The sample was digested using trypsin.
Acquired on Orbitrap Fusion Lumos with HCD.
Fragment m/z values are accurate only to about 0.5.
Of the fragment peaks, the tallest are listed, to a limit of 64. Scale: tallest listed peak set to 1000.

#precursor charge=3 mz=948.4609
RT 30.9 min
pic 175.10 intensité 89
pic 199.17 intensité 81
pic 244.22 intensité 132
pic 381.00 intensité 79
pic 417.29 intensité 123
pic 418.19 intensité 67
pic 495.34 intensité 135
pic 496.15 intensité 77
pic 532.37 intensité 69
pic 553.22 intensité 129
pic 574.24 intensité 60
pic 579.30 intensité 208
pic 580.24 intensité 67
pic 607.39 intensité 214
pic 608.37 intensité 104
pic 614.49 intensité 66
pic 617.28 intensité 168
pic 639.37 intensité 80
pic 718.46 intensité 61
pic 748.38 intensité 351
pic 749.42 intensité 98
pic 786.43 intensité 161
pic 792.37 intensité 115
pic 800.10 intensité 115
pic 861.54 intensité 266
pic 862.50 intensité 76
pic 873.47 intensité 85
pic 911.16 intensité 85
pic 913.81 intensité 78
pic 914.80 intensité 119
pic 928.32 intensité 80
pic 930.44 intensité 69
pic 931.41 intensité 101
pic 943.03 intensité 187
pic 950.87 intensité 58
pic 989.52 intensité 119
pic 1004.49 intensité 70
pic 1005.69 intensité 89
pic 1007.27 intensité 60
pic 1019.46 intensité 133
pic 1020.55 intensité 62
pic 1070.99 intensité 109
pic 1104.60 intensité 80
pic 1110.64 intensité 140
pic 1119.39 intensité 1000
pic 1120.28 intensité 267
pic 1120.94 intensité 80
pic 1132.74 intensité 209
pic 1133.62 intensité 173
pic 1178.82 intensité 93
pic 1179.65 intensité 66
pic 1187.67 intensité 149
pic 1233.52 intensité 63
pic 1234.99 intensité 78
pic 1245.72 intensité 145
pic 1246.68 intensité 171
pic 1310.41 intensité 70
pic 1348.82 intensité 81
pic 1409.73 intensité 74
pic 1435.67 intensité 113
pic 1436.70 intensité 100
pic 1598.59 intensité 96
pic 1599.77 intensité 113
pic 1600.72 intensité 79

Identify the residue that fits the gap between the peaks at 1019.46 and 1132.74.
For a gap of 113.28, the match is leucine or isoleucine (L/I), with residue mass 113.08.

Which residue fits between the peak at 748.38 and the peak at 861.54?
A gap of 113.16 fits leucine or isoleucine (L/I), residue mass 113.08.

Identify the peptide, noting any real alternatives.
LLNEHPEADLIYSDEDKLSEDNKR, probability 99%

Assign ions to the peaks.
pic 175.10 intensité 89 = y1
pic 199.17 intensité 81 = a2
pic 244.22 intensité 132 = ?
pic 381.00 intensité 79 = ?
pic 417.29 intensité 123 = y3
pic 418.19 intensité 67 = ?
pic 495.34 intensité 135 = y8++
pic 496.15 intensité 77 = ?
pic 532.37 intensité 69 = y4
pic 553.22 intensité 129 = ?
pic 574.24 intensité 60 = ?
pic 579.30 intensité 208 = a5
pic 580.24 intensité 67 = ?
pic 607.39 intensité 214 = b5
pic 608.37 intensité 104 = b5 13C
pic 614.49 intensité 66 = ?
pic 617.28 intensité 168 = y10++
pic 639.37 intensité 80 = ?
pic 718.46 intensité 61 = y12++
pic 748.38 intensité 351 = y6
pic 749.42 intensité 98 = y6 13C
pic 786.43 intensité 161 = ?
pic 792.37 intensité 115 = y20+++
pic 800.10 intensité 115 = y13++
pic 861.54 intensité 266 = y7
pic 862.50 intensité 76 = y7 13C
pic 873.47 intensité 85 = y22+++
pic 911.16 intensité 85 = y23+++
pic 913.81 intensité 78 = ?
pic 914.80 intensité 119 = ?
pic 928.32 intensité 80 = ?
pic 930.44 intensité 69 = ?
pic 931.41 intensité 101 = ?
pic 943.03 intensité 187 = ?
pic 950.87 intensité 58 = ?
pic 989.52 intensité 119 = y8
pic 1004.49 intensité 70 = ?
pic 1005.69 intensité 89 = ?
pic 1007.27 intensité 60 = ?
pic 1019.46 intensité 133 = b9
pic 1020.55 intensité 62 = b9 13C
pic 1070.99 intensité 109 = y18++
pic 1104.60 intensité 80 = y9
pic 1110.64 intensité 140 = ?
pic 1119.39 intensité 1000 = y19++
pic 1120.28 intensité 267 = ?
pic 1120.94 intensité 80 = ?
pic 1132.74 intensité 209 = b10
pic 1133.62 intensité 173 = b10 13C
pic 1178.82 intensité 93 = y20-H2O++
pic 1179.65 intensité 66 = ?
pic 1187.67 intensité 149 = y20++
pic 1233.52 intensité 63 = y10
pic 1234.99 intensité 78 = ?
pic 1245.72 intensité 145 = b11
pic 1246.68 intensité 171 = ?
pic 1310.41 intensité 70 = ?
pic 1348.82 intensité 81 = y11
pic 1409.73 intensité 74 = ?
pic 1435.67 intensité 113 = y12
pic 1436.70 intensité 100 = y12 13C
pic 1598.59 intensité 96 = ?
pic 1599.77 intensité 113 = ?
pic 1600.72 intensité 79 = ?